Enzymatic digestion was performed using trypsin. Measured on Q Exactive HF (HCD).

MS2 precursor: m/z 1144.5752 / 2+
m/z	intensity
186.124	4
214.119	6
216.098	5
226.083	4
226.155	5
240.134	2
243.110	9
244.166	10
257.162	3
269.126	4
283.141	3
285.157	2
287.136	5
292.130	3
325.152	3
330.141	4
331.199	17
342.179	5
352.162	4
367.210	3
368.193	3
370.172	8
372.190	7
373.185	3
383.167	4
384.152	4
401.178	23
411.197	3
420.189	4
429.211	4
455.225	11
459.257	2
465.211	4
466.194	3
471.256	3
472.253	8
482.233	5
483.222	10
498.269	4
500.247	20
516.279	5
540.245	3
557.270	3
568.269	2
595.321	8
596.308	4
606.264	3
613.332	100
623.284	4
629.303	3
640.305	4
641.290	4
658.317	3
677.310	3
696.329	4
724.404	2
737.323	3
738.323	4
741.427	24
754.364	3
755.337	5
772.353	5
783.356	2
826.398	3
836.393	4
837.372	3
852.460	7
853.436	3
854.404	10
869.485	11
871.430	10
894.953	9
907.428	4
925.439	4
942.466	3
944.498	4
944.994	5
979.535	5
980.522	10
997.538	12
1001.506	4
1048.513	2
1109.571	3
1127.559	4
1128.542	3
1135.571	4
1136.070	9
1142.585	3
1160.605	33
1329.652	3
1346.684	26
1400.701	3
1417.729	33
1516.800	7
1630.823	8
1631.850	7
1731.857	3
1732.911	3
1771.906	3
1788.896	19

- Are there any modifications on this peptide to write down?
  No, there is none to report.

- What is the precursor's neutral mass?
  The m/z less the proton mass (1.00728), all multiplied by 2, is 2287.136 Da.

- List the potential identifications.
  {"ASQNVGTNVAWYQQKPGQSPK": 0.99}

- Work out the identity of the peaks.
  186.124 → internal NV-CO
214.119 → internal NV
216.098 → internal SQ
226.155 → y2-H2O+
243.110 → internal QN
244.166 → y2+
257.162 → internal QK
269.126 → b3-H2O+
283.141 → internal PGQ
285.157 → internal NVA
287.136 → b3+
292.130 → internal YQ
330.141 → internal SQN
331.199 → y3+
342.179 → internal QNV
370.172 → internal PGQS
372.190 → internal NVGT
373.185 → a4+
383.167 → b4-H2O+
384.152 → b4-NH3+
401.178 → b4+
420.189 → internal YQQ
429.211 → internal SQNV
459.257 → y4+
472.253 → a5+
482.233 → b5-H2O+
483.222 → b5-NH3+
498.269 → y5-H2O+
500.247 → b5+
516.279 → y5+
540.245 → b6-NH3+
557.270 → b6+
595.321 → y6-H2O+
596.308 → y6-NH3+
606.264 → internal WYQQ
613.332 → y6+
640.305 → b7-H2O+
641.290 → b7-NH3+
658.317 → b7+
724.404 → y7-NH3+
741.427 → y7+
755.337 → b8-NH3+
772.353 → b8+
852.460 → y8-NH3+
854.404 → b9-NH3+
869.485 → y8+
871.430 → b9+
894.953 → y16++
925.439 → b10-NH3+
942.466 → b10+
944.498 → y17++
944.994 → y17++ isotope
979.535 → y9-H2O+
980.522 → y9-NH3+
997.538 → y9+
1001.506 → y18++
1128.542 → b11+
1135.571 → precursor-H2O++
1136.070 → precursor-NH3++
1142.585 → y10-H2O+
1160.605 → y10+
1329.652 → y11-NH3+
1346.684 → y11+
1400.701 → y12-NH3+
1417.729 → y12+
1516.800 → y13+
1630.823 → y14+
1731.857 → y15+
1771.906 → y16-NH3+
1788.896 → y16+

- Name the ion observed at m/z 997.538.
  Peak m/z 997.538 -> y9+: the last 9 residues (QQKPGQSPK), charge 1+.

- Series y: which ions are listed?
  y2, y3, y4, y5, y6, y7, y8, y9, y10, y11, y12, y13, y14, y15, y16, y17 and y18.